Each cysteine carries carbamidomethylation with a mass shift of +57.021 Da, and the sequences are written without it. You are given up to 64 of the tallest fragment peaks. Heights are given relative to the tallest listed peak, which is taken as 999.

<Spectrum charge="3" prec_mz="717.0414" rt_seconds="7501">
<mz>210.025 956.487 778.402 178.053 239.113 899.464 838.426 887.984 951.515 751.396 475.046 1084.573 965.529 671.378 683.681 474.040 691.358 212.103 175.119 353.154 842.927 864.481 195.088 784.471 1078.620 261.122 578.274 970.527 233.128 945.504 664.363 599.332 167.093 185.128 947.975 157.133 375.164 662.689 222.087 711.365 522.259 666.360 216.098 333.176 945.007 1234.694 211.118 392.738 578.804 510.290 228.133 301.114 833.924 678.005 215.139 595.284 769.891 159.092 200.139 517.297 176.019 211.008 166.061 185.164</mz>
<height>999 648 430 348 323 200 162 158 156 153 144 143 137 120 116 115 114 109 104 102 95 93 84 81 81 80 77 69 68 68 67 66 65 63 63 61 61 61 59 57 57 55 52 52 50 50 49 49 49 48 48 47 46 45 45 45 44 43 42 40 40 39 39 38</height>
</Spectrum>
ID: YPNPEEGKGVLTLSFALADK, high, 99%
Modifications: none; Theoretical neutral mass: 2148.1103 Da; Precursor error: -3.7 ppm; Bond coverage: 11 of 19; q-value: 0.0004; Protein: Phosphopentomutase (PGM2, Q96G03); Organism: Homo sapiens; Precursor neutral mass: 2148.102 Da; Residues the ladder does not order: P4-K8, G9-V10, A16-L17, A18-K20
Peak assignments:
167.093: y3²⁺
233.128: a2
261.122: b2
333.176: y3
375.164: b3
517.297: y5
662.689: y19³⁺
664.363: y6
691.358: b13-NH3²⁺
711.365: precursor-NH3³⁺
751.396: y7
864.481: y8
887.984: y17²⁺
945.007: y18²⁺
945.504: y18²⁺ iso1
965.529: y9
1078.620: y10
1234.694: y12

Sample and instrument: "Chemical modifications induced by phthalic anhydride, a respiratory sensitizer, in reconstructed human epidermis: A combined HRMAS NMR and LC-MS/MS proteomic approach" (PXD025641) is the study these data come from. The sample material stems from Homo sapiens. Experimental condition: material: reconstructed human epidermis. Protein cleavage by trypsin. Acquisition instrument: Q Exactive HF.